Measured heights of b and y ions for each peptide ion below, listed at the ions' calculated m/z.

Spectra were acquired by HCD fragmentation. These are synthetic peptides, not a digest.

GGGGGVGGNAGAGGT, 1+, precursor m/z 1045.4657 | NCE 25
385.183 | 14% b_6
547.247 | 33% y_7
604.269 | 23% y_8
613.269 | 39% b_9
661.290 | 97% y_9
684.306 | 89% b_10
741.327 | 30% b_11
760.358 | 18% y_10
812.365 | 100% b_12
817.380 | 21% y_11
869.386 | 44% b_13
874.401 | 18% y_12
926.407 | 41% b_14
931.423 | 34% y_13

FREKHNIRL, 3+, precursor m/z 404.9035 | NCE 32
132.102 | 3% y_1
281.161 | 3% b_4^2
288.203 | 20% y_2
304.177 | 14% b_2
326.698 | 32% y_5^2
349.690 | 8% b_5^2
390.746 | 2% y_6^2
401.287 | 33% y_3
406.712 | 6% b_6^2
433.219 | 12% b_3
455.267 | 3% y_7^2
463.254 | 5% b_7^2
515.330 | 100% y_4
533.317 | 3% y_8^2
561.314 | 44% b_4
652.389 | 23% y_5
698.373 | 3% b_5

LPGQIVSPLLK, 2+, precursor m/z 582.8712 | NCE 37
147.113 | 47% y_1
211.144 | 35% b_2
260.197 | 50% y_2
268.166 | 10% b_3
373.281 | 6% y_3
385.263 | 2% y_7^2
396.224 | 56% b_4
449.292 | 2% y_8^2
470.334 | 100% y_4
509.308 | 10% b_5
526.329 | 46% y_10^2
557.366 | 79% y_5
608.377 | 6% b_6
656.434 | 81% y_6
695.409 | 19% b_7
769.518 | 60% y_7
792.461 | 15% b_8
897.577 | 17% y_8
905.545 | 12% b_9
954.598 | 88% y_9
1051.651 | 13% y_10

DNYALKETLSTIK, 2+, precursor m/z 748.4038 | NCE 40
147.113 | 32% y_1
230.077 | 100% b_2
260.197 | 15% y_2
361.245 | 6% y_3
393.140 | 47% b_3
448.277 | 14% y_4
460.277 | 2% y_8^2
464.178 | 22% b_4
561.361 | 5% y_5
577.262 | 4% b_5
662.408 | 10% y_6
791.451 | 13% y_7
834.399 | 5% b_7
919.546 | 13% y_8
935.447 | 5% b_8
1032.630 | 6% y_9
1103.667 | 4% y_10
1135.563 | 1% b_10

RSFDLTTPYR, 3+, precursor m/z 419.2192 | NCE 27
175.119 | 9% y_1
218.121 | 20% y_3^2
244.140 | 1% b_2
253.622 | 2% b_4^2
268.645 | 4% y_4^2
310.164 | 1% b_5^2
319.169 | 1% y_5^2
338.182 | 9% y_2
360.687 | 3% b_6^2
391.209 | 8% b_3
435.235 | 91% y_3
506.236 | 100% b_4
536.283 | 39% y_4
619.320 | 41% b_5
637.330 | 20% y_5
720.367 | 10% b_6
750.414 | 1% y_6
821.415 | 2% b_7

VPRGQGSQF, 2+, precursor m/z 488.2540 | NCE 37
166.086 | 100% y_1
197.128 | 4% b_2
294.145 | 6% y_2
298.169 | 4% b_6^2
341.685 | 5% b_7^2
353.230 | 13% b_3
405.714 | 2% b_8^2
410.251 | 8% b_4
438.720 | 2% y_8^2
538.310 | 29% b_5
595.331 | 55% b_6
682.363 | 89% b_7
779.379 | 11% y_7
810.422 | 50% b_8
876.432 | 48% y_8

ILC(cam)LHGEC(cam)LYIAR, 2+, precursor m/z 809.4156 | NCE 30
175.119 | 13% y_1
227.175 | 12% b_2
246.156 | 8% y_2
359.240 | 6% y_3
387.206 | 52% b_3
500.290 | 4% b_4
522.303 | 6% y_4
559.774 | 57% y_9^2
616.316 | 7% y_10^2
635.388 | 2% y_5
637.349 | 13% b_5
694.370 | 3% b_6
696.332 | 40% y_11^2
752.874 | 18% y_12^2
795.418 | 17% y_6
823.413 | 3% b_7
924.461 | 14% y_7
981.482 | 100% y_8
1096.528 | 4% b_9
1118.541 | 68% y_9
1231.625 | 19% y_10
1259.591 | 5% b_10
1372.675 | 1% b_11
1391.656 | 11% y_11

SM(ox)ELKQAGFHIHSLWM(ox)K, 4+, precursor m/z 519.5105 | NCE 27
147.113 | 24% y_1
235.075 | 28% b_2
294.148 | 6% y_2
340.675 | 5% y_5^2
364.117 | 20% b_3
367.181 | 4% b_6^2
402.700 | 10% b_7^2
409.205 | 17% y_6^2
448.229 | 5% y_11^3
465.747 | 8% y_7^2
465.899 | 11% b_12^3
477.201 | 19% b_4
480.228 | 18% y_3
490.915 | 7% y_12^3
533.614 | 19% y_13^3
534.276 | 27% y_8^2
571.308 | 28% y_14^3
573.274 | 14% b_10^2
605.296 | 9% b_5
607.811 | 31% y_9^2
614.322 | 100% y_15^3
629.816 | 5% b_11^2
636.321 | 79% y_10^2
643.643 | 5% b_16^3
663.334 | 37% y_16^3
671.840 | 56% y_11^2
680.344 | 14% y_5
698.346 | 10% b_12^2
733.355 | 10% b_6
735.869 | 22% y_12^2
798.404 | 12% b_14^2
817.403 | 15% y_6
861.413 | 5% b_8